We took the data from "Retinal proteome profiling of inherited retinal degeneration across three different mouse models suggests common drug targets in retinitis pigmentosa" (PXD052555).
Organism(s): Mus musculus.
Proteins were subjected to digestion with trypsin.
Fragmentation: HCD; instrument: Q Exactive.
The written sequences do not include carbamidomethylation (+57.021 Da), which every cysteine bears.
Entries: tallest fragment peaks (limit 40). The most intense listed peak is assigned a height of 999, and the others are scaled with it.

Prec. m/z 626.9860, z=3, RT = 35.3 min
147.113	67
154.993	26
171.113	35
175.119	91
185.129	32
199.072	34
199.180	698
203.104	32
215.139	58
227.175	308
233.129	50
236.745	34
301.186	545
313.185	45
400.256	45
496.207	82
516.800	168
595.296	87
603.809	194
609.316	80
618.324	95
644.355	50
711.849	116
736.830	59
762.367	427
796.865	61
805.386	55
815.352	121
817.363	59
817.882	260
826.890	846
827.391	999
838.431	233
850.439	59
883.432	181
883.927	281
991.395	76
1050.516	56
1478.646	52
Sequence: LLETTDRPDGHQNNLR
Confidence: 99%
Mods: none; Formula: C77H127N27O28; Bond coverage: 9 of 15; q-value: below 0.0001; From protein: Importin subunit beta-1 (Kpnb1, P70168); Protein positions: 510-525; Species: Mus musculus; Observed mass: 1877.936 Da
Explained peaks:
147.113	67 unknown
154.993	26 unknown
171.113	35 unknown
175.119	91 y1
185.129	32 unknown
199.072	34 unknown
199.180	698 a2
203.104	32 internal-TT
215.139	58 unknown
227.175	308 b2
233.129	50 unknown
236.745	34 unknown
301.186	545 unknown
313.185	45 unknown
400.256	45 unknown
496.207	82 unknown
516.800	168 unknown
595.296	87 y10-NH3++
603.809	194 y10++
609.316	80 unknown
618.324	95 unknown
644.355	50 y5
711.849	116 y12++
736.830	59 unknown
762.367	427 y13++
796.865	61 unknown
805.386	55 unknown
815.352	121 unknown
817.363	59 unknown
817.882	260 y14-H2O++
826.890	846 y14++
827.391	999 y14++ isotope
838.431	233 y7
850.439	59 unknown
883.432	181 y15++
883.927	281 y15++ isotope
991.395	76 unknown
1050.516	56 y9
1478.646	52 unknown